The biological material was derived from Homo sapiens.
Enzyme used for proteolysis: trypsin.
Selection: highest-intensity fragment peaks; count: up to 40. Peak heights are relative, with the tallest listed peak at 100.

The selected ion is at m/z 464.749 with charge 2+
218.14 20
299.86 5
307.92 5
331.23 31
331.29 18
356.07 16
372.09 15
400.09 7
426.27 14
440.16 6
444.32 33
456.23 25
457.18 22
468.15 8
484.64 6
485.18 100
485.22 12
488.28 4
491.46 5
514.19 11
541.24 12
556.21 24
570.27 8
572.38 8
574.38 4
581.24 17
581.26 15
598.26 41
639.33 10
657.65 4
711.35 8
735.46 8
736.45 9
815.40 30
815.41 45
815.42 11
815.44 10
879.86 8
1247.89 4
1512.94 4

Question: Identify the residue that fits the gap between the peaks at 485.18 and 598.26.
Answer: Gap: 113.08 | Match: leucine or isoleucine (L/I) | Residue mass: 113.08

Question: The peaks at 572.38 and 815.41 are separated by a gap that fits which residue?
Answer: For a gap of 243.03, the match is tyrosine (Y) with phosphorylation, with residue mass 243.03.

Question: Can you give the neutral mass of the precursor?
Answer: The expression (m/z − 1.00728) × 2 evaluates to 927.483 Da.

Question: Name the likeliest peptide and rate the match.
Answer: IY[Phospho]QLLAK, 99%

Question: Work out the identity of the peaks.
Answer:
331.23  y3
426.27  internal QLLA
444.32  y4
456.23  precursor-NH3^2+
457.18  a3
468.15  b3-NH3
485.18  b3
570.27  a4
572.38  y5
581.24  b4-NH3
598.26  b4
711.35  b5
815.41  y6

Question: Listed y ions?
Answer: y3, y4, y5 and y6.

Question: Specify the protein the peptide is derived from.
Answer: Condensin complex subunit 1 (NCAPD2, Q15021), residues 520 to 526.

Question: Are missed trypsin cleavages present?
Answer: Zero missed sites.

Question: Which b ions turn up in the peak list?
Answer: b3, b4 and b5.